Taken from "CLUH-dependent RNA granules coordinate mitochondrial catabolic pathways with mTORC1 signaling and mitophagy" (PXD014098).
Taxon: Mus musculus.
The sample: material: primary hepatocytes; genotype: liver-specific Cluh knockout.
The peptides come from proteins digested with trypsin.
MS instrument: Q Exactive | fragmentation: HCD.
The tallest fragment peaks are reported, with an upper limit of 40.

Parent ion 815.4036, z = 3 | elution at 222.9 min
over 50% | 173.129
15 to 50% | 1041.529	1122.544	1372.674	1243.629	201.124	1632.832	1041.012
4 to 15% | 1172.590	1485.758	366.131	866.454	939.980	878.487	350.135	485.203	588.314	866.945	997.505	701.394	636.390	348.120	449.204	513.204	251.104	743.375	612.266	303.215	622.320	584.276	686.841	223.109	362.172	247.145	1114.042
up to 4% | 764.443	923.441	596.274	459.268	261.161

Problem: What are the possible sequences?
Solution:
* SIYSDFVFLEAMYNQGYIRK (confidence 0.99)

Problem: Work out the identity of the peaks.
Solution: 173.129 is a2, 1122.544 is y18++, 1372.674 is y11, 1243.629 is y10, 201.124 is b2, 1632.832 is y13, 1041.012 is y17++, 1172.590 is y9, 1485.758 is y12, 366.131 is YSD internal, 866.454 is y14++, 939.980 is y15++, 878.487 is y7, 350.135 is SDF internal, 997.505 is y16++, 636.390 is y5, 348.120 is YSD-H2O internal, 449.204 is SDFV internal, 251.104 is YS internal, 743.375 is y12++, 303.215 is y2, 622.320 is y10++, 686.841 is y11++, 223.109 is YS-CO internal, 362.172 is DFV internal, 247.145 is FV internal, 1114.042 is y18-NH3++, 764.443 is y6, 261.161 is FL internal

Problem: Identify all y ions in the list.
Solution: y2, y5, y6, y7, y9, y10, y11, y12, y13, y14, y15, y16, y17 and y18.

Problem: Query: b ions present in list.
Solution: b2.